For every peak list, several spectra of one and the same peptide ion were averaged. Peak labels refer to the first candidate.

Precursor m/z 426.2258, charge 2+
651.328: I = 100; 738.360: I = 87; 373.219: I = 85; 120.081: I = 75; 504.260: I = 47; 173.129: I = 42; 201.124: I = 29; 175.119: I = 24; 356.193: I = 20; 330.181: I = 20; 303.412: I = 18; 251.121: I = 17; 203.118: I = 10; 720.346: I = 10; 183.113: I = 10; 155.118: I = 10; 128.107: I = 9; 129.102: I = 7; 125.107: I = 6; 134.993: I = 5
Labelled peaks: [(175.12, "y1"), (373.22, "y3"), (504.26, "y4"), (651.33, "y5"), (738.36, "y6"), (201.12, "b2"), (356.19, "y3-17"), (720.35, "y6-18"), (183.11, "b2-18"), (330.18, "b3-18"), (173.13, "a2"), (120.08, "immonium F")]
Likeliest peptide: LSFMPTR (0.99)
Modifications: none; Chemical formula: C38H62N10O10S; Theoretical neutral mass: 850.4371 Da; Matched intensity: 87%; Bond coverage: 5 of 6; From protein: Poly-beta-1,6-N-acetyl-D-glucosamine export protein (pgaA, P69434); Organism: Escherichia coli; Order not fixed by the main ion series: P5-T6

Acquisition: Derived from Escherichia coli. MS/MS fragmentation: HCD.